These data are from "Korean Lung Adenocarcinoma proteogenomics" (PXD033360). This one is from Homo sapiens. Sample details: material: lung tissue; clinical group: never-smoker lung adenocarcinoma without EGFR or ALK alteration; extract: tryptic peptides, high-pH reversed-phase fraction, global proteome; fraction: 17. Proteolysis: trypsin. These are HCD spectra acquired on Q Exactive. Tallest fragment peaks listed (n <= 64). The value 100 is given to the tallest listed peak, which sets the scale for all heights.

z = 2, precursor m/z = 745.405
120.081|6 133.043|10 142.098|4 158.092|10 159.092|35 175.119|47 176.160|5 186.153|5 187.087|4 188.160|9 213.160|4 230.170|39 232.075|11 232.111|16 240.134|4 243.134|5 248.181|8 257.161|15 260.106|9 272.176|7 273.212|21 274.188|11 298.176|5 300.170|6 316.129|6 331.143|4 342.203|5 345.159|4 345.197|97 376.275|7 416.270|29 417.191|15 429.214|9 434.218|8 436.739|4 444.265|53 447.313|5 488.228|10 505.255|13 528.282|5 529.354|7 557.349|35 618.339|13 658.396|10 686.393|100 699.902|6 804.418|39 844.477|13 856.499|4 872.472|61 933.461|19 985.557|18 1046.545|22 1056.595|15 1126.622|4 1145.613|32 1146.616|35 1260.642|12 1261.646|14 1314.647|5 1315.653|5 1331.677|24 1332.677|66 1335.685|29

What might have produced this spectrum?
[TMT6plex]-DVLEWIAC[Carbamidomethyl]VR
Estimated probability: 0.99

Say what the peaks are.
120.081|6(?) 133.043|10(C(cam) immonium) 142.098|4(?) 158.092|10(y1-NH3) 159.092|35(W immonium) 175.119|47(y1) 176.160|5(?) 186.153|5(?) 187.087|4(?) 188.160|9(?) 213.160|4(internal-VL) 230.170|39(cleaved tag) 232.075|11(internal-AC[Carbamidomethyl]) 232.111|16(internal-C[Carbamidomethyl]V-CO) 240.134|4(?) 243.134|5(internal-LE) 248.181|8(?) 257.161|15(y2-NH3) 260.106|9(internal-C[Carbamidomethyl]V) 272.176|7(internal-WI-CO) 273.212|21(?) 274.188|11(y2) 298.176|5(?) 300.170|6(internal-WI) 316.129|6(internal-EW) 331.143|4(internal-AC[Carbamidomethyl]V) 342.203|5(internal-VLE) 345.159|4(internal-IAC[Carbamidomethyl]) 345.197|97(b1) 376.275|7(?) 416.270|29(a2) 417.191|15(y3-NH3) 429.214|9(internal-LEW) 434.218|8(y3) 436.739|4(?) 444.265|53(b2) 447.313|5(?) 488.228|10(y4-NH3) 505.255|13(y4) 528.282|5(internal-VLEW) 529.354|7(a3) 557.349|35(b3) 618.339|13(y5) 658.396|10(a4) 686.393|100(b4) 699.902|6(?) 804.418|39(y6) 844.477|13(a5) 856.499|4(?) 872.472|61(b5) 933.461|19(y7) 985.557|18(b6) 1046.545|22(y8) 1056.595|15(b7) 1126.622|4(?) 1145.613|32(y9) 1146.616|35(y9 iso1) 1260.642|12(?) 1261.646|14(?) 1314.647|5(?) 1315.653|5(?) 1331.677|24(?) 1332.677|66(?) 1335.685|29(?)

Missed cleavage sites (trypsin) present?
Zero.